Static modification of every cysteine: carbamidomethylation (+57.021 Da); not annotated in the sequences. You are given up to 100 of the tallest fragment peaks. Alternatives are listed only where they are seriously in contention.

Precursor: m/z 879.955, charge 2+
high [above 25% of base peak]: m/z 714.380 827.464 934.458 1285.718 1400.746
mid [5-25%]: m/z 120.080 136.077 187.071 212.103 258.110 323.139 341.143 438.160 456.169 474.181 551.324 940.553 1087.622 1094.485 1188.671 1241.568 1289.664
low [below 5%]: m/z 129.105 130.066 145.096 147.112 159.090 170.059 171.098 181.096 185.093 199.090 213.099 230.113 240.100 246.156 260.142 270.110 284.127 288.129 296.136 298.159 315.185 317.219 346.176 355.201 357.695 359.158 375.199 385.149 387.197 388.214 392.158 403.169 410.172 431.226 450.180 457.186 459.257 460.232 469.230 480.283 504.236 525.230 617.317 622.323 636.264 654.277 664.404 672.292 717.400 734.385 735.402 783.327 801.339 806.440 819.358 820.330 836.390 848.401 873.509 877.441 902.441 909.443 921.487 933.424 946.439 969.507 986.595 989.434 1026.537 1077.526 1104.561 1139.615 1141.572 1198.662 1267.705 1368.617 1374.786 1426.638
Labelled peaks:
120.080,imm(F)
136.077,imm(Y)
147.112,y1
187.071,b2
230.113,a3
240.100,b3-H2O
258.110,b3
317.219,y3
341.143,b4-H2O
346.176,PTF internal
359.158,b4
456.169,b5-H2O
474.181,b5
480.283,y4
551.324,y5
622.323,PTFIY internal
654.277,b7-H2O
664.404,y6
672.292,b7
801.339,b8-H2O
806.440,y15-H2O 2+
819.358,b8
827.464,y7
940.553,y8
1087.622,y9
1188.671,y10
1267.705,y11-H2O
1285.718,y11
1400.746,y12
Rank 1: EGATDPTFIYIAYGLK - 99%
Formula: C83H123N17O25
Theoretical neutral mass: 1757.8876 Da
Matched intensity: 53%
Bonds covered: 13 of 15
Source protein: Translationally-controlled tumor protein homolog (E5676_scaffold16G004100, A0A5D3CG94)
Location: 149-164
Precursor neutral mass: 1757.895 Da

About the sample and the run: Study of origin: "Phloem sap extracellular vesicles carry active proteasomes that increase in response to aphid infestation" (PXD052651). The sample was sourced from Cucumis melo var. momordica. Proteins were digested with trypsin. Instrument: TripleTOF 5600.